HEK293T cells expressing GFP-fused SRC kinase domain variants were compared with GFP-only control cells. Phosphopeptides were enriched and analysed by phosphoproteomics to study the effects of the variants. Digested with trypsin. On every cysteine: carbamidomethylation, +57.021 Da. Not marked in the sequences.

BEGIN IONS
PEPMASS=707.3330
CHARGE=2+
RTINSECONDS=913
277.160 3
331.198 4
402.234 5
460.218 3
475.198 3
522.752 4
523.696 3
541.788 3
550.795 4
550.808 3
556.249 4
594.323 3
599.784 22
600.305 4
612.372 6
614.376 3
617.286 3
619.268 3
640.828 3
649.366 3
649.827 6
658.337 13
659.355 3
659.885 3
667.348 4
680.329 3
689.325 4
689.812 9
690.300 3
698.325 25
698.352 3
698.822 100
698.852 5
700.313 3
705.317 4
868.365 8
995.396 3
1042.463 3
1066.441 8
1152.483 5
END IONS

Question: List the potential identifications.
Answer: QSPGHQS(ph)PLASPK, probability 0.99

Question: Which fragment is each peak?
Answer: 331.198 -> y3, 402.234 -> y4, 522.752 -> y9++, 550.795 -> y11-H3PO4++, 599.784 -> y11++, 612.372 -> y6, 617.286 -> b6-H2O, 658.337 -> precursor-H3PO4++, 698.325 -> precursor-H2O++, 698.822 -> precursor-NH3++, 995.396 -> b9-NH3, 1066.441 -> b10-NH3, 1152.483 -> b11-H2O

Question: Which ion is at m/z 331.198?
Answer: That peak, m/z 331.198, is y3: the last 3 residues (SPK), charge 1+.

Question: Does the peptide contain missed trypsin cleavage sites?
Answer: None.

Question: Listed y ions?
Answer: y3, y4, y6, y9 and y11.